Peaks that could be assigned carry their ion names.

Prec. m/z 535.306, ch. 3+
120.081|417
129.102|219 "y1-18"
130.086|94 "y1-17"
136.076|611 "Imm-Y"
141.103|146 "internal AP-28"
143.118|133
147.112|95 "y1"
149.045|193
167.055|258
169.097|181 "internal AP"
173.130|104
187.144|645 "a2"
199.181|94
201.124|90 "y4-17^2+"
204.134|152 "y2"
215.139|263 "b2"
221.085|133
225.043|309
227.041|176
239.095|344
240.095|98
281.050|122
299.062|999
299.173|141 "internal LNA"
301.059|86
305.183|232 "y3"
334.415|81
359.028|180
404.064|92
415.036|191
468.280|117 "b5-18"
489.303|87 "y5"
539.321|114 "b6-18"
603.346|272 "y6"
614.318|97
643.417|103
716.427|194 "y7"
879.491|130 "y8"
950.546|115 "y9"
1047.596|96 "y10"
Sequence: TLVATAPAYLNALTGK (near certain, 99%)
PTMs: none | Elemental formula: C73H122N18O22 | Monoisotopic mass: 1602.8981 Da | Explained intensity: 49% | Bonds covered: 10 of 15 | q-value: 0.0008

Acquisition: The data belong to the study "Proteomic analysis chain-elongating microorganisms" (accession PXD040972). Experimental condition: organism: Clostridium kluyveri-dominated enrichment culture; material: cell pellet; medium: mineral medium. Peptides were produced with trypsin as the protease. The instrument was Q Exactive, and the fragmentation method was HCD.